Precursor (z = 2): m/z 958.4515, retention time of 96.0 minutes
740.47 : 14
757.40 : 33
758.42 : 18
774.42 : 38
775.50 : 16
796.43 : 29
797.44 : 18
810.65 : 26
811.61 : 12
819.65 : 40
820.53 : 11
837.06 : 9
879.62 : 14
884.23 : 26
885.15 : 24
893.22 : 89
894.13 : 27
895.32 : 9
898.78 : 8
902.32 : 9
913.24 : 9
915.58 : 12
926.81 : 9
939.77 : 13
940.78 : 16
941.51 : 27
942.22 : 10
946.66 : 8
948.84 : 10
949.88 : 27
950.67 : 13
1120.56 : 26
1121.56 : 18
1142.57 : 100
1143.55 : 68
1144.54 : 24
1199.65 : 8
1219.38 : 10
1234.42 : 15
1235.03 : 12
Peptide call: unknown

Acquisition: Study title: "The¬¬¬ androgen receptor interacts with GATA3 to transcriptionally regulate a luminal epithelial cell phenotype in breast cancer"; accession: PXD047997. The sample is from Homo sapiens. Sample conditions: material: breast cancer cell line chromatin; extract: chromatin immunoprecipitation (RIME). Proteins were subjected to digestion with trypsin. Instrument: LTQ Orbitrap Velos (fragmentation by CID). Fragment masses are of low resolution, good to about 0.5 m/z.